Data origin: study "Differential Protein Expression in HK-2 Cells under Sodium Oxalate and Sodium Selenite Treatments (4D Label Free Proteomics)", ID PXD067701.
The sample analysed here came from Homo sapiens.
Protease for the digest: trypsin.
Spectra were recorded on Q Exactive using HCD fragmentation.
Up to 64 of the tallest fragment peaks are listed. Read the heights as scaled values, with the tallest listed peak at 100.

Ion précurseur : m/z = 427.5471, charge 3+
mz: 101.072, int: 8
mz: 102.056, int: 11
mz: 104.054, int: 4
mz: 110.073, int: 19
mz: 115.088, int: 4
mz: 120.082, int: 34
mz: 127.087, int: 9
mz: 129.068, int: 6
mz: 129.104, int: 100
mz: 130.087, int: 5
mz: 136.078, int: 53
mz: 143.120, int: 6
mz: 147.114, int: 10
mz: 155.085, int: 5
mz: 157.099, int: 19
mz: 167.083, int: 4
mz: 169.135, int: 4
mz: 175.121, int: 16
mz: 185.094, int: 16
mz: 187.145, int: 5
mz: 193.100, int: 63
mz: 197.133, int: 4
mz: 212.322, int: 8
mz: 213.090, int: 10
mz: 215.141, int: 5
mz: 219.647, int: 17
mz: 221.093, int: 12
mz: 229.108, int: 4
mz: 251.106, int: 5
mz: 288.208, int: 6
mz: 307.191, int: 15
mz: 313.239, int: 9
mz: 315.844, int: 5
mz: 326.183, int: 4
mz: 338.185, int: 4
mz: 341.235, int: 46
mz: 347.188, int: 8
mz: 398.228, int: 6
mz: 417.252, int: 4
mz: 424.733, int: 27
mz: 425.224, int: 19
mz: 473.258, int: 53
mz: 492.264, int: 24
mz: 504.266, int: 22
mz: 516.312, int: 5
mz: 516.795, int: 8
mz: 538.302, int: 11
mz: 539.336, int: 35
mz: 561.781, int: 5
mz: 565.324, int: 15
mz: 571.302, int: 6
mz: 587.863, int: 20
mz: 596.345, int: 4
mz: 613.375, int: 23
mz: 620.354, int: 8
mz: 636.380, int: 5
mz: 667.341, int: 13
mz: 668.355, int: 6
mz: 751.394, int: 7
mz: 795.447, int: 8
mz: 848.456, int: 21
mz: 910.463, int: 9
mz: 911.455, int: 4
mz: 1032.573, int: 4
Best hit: GYDPPMKPYGR
Probability: 99%
Mods: none | Protein: Heme-binding protein 1 (HEBP1, Q9NRV9) | Residues: 170-180 | Termini: one end was not made by the enzyme
Ions assigned:
mz: 101.072, int: 8 ?
mz: 102.056, int: 11 ?
mz: 104.054, int: 4 Imm-M
mz: 110.073, int: 19 ?
mz: 115.088, int: 4 ?
mz: 120.082, int: 34 ?
mz: 127.087, int: 9 ?
mz: 129.068, int: 6 ?
mz: 129.104, int: 100 ?
mz: 130.087, int: 5 ?
mz: 136.078, int: 53 Imm-Y
mz: 143.120, int: 6 ?
mz: 147.114, int: 10 ?
mz: 155.085, int: 5 ?
mz: 157.099, int: 19 ?
mz: 167.083, int: 4 ?
mz: 169.135, int: 4 ?
mz: 175.121, int: 16 y1
mz: 185.094, int: 16 ?
mz: 187.145, int: 5 ?
mz: 193.100, int: 63 a2
mz: 197.133, int: 4 ?
mz: 212.322, int: 8 ?
mz: 213.090, int: 10 ?
mz: 215.141, int: 5 ?
mz: 219.647, int: 17 ?
mz: 221.093, int: 12 b2
mz: 229.108, int: 4 ?
mz: 251.106, int: 5 ?
mz: 288.208, int: 6 ?
mz: 307.191, int: 15 ?
mz: 313.239, int: 9 ?
mz: 315.844, int: 5 y8^3
mz: 326.183, int: 4 ?
mz: 338.185, int: 4 ?
mz: 341.235, int: 46 ?
mz: 347.188, int: 8 ?
mz: 398.228, int: 6 ?
mz: 417.252, int: 4 ?
mz: 424.733, int: 27 y7^2
mz: 425.224, int: 19 ?
mz: 473.258, int: 53 y8^2
mz: 492.264, int: 24 y4
mz: 504.266, int: 22 ?
mz: 516.312, int: 5 ?
mz: 516.795, int: 8 ?
mz: 538.302, int: 11 ?
mz: 539.336, int: 35 ?
mz: 561.781, int: 5 ?
mz: 565.324, int: 15 ?
mz: 571.302, int: 6 ?
mz: 587.863, int: 20 ?
mz: 596.345, int: 4 ?
mz: 613.375, int: 23 ?
mz: 620.354, int: 8 y5
mz: 636.380, int: 5 ?
mz: 667.341, int: 13 ?
mz: 668.355, int: 6 ?
mz: 751.394, int: 7 y6
mz: 795.447, int: 8 ?
mz: 848.456, int: 21 y7
mz: 910.463, int: 9 ?
mz: 911.455, int: 4 ?
mz: 1032.573, int: 4 ?